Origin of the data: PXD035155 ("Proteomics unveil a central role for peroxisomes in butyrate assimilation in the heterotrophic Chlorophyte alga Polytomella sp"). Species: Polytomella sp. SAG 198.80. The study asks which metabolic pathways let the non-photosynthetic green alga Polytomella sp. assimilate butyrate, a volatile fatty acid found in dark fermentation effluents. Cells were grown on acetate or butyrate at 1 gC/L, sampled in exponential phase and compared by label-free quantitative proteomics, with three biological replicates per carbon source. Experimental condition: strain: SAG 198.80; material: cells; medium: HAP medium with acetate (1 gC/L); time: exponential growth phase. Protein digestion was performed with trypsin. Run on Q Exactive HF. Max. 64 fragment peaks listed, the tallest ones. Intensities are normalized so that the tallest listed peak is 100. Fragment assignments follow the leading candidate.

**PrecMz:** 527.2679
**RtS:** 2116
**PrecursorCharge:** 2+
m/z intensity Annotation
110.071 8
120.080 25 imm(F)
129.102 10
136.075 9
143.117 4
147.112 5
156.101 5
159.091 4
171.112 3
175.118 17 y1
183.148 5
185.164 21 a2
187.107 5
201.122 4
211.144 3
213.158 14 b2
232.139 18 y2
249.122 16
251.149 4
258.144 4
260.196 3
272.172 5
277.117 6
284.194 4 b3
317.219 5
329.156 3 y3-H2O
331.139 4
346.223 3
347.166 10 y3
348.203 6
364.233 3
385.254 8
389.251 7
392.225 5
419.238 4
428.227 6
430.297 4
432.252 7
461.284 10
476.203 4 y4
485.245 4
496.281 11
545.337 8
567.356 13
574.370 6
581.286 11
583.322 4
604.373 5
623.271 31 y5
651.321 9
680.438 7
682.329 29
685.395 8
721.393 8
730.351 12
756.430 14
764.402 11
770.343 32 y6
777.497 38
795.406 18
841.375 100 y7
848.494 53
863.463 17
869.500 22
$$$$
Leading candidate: VLAFFEN(deam)GR (secure)
Elemental formula: C49H72N12O14
Mass error: -7.4 ppm
Cleavages seen: 7 of 8
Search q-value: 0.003
From protein: ethanolamine kinase (PPAR00522_LOCUS21396, A0A7S0VNF9)
Residues: 103-111